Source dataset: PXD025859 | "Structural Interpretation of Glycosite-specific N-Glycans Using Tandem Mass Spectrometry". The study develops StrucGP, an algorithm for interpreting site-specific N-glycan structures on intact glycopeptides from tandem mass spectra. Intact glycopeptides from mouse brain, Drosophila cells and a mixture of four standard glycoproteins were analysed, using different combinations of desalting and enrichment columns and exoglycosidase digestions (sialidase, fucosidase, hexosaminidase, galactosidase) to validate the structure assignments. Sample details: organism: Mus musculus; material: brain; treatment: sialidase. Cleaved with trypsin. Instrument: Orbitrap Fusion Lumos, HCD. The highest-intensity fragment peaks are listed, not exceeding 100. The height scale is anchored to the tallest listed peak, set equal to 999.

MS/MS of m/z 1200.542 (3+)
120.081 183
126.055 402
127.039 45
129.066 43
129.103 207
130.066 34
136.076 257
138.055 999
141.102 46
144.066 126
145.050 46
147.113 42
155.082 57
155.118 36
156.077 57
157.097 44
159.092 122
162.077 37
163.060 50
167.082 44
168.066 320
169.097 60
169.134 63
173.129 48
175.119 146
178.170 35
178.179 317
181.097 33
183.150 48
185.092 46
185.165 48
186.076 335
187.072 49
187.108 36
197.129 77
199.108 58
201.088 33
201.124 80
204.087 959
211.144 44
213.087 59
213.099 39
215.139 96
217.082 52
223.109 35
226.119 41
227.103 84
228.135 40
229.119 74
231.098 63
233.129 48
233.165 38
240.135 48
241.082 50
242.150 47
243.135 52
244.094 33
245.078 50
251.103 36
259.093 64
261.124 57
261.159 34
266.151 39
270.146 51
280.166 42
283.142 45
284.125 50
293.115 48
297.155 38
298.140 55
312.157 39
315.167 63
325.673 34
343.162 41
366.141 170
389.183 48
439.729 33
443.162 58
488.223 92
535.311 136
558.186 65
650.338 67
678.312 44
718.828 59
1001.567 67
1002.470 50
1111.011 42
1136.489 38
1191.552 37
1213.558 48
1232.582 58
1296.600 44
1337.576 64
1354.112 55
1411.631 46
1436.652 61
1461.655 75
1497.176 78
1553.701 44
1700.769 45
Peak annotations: 120.081: imm F; 136.076: imm Y; 175.119: y1; 297.155: b3-18; 298.140: b3-17; 315.167: b3; 325.673: y5(2+); 439.729: y7(2+); 535.311: y4; 650.338: y5; 678.312: b6; 718.828: y12(2+); 1111.011: y19(2+); 1136.489: b10; 1296.600: y22(2+); 1354.112: y23(2+); 1411.631: y24(2+); 1436.652: y12
Assignment: KADYQ(+0.98)AVDDEIEANIEEIDANEEDIDDGFRR as its M+1 isotope (90%)
PTMs: deamidation on Q5; Elemental formula: C150H228N40O63; Calculated monoisotopic mass: 3597.5867 Da; Intensity explained: 16%; Bond coverage: 12 of 30; Precursor neutral mass: 3598.604 Da (M+1 peak); Stretches of unproven order: K1-D3, Y4-A6, I11-E12, A13-D19, A20-D24, I25-D26, G28-R30